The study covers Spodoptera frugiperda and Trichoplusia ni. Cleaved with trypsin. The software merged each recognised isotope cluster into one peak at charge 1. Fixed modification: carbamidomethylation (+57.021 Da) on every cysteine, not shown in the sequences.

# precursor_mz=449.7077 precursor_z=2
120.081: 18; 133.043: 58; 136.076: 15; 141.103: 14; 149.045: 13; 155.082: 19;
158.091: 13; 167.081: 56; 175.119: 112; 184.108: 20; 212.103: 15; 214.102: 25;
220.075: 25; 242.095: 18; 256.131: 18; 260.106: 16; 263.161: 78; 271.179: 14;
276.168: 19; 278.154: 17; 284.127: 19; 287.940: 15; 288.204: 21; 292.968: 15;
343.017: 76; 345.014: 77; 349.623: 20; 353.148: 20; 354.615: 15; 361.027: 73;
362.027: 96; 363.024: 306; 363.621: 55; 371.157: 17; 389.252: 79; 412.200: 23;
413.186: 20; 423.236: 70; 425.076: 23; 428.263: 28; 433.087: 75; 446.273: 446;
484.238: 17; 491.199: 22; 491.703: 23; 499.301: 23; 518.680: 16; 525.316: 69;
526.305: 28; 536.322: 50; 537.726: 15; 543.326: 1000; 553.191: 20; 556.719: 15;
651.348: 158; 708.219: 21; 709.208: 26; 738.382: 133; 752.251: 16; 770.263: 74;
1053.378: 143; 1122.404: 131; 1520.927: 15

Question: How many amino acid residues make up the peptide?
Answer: 7 residues.

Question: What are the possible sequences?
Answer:
#1 CSDLFTR, probability 0.99

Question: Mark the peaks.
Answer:
y1 +R	175.119
y2 +T	276.168
y3 +F	423.236
y4 +L	536.322
y5 +D	651.348
y6 +S	738.382
y1-NH3	158.091
a1	133.043
a2	220.075
imm. F	120.081

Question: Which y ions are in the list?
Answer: y1, y2, y3, y4, y5 and y6.

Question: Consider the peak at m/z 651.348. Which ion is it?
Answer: Assignment for m/z 651.348: y5, i.e. the last 5 residues (DLFTR), charge 1+.

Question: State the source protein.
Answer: RNA helicase (LOC118281599, A0A2H1W8U6, Spodoptera frugiperda), residues 351 to 357 (not unique: other genes encoding it, 1).